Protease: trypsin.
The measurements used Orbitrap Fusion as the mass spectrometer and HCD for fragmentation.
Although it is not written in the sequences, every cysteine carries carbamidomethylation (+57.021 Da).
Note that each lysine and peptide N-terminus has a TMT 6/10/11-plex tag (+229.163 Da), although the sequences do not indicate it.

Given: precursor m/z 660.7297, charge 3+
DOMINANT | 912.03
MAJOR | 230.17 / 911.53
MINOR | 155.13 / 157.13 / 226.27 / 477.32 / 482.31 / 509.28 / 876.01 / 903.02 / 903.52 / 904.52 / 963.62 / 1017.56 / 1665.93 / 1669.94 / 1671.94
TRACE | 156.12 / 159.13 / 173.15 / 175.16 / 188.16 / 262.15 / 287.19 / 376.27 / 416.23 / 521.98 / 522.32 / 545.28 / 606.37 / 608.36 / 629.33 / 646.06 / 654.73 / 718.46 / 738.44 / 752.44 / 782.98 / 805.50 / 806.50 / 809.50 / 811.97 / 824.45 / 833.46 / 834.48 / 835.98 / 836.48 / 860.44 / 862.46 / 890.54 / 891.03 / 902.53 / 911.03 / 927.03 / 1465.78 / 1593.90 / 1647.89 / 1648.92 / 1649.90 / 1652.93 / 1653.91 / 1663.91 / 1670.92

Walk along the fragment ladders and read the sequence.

Precursor: m/z 660.7297; charge: 3+; neutral mass: 1979.167 Da.

y series, reading in from the C-terminus, initial value water plus a proton (19.018):
y1 376.27: +357.25 = K(+229.16)
y2 477.32: +101.05 = T
y3 606.37: +129.05 = E
y4 963.62: +357.25 = K(+229.16)
How far from the last y ion to MH+? 1016.55 = a gap, left open

b ladder, starting at 1.007 for a proton, read from the N-terminus:
b1 287.19: +286.18 = G with the terminal +229.16
b2 416.23: +129.04 = E
b3 545.28: +129.05 = E
b4 902.53: +357.25 = K(+229.16)
b5 1017.56: +115.03 = D

matched_peptide = GEEKDKETK; calculated_mass = 1979.171 Da.

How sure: almost certain, 99%
Assignments:
m/z 376.27: y1
m/z 477.32: y2
m/z 606.37: y3
m/z 963.62: y4
m/z 482.31: y4²⁺
m/z 718.46: y6²⁺
m/z 782.98: y7²⁺
m/z 522.32: y7³⁺
m/z 287.19: b1
m/z 416.23: b2
m/z 545.28: b3
m/z 902.53: b4
m/z 1017.56: b5
m/z 509.28: b5²⁺
m/z 752.44: b7²⁺
m/z 654.73: precursor-H2O³⁺
m/z 230.17: intact tag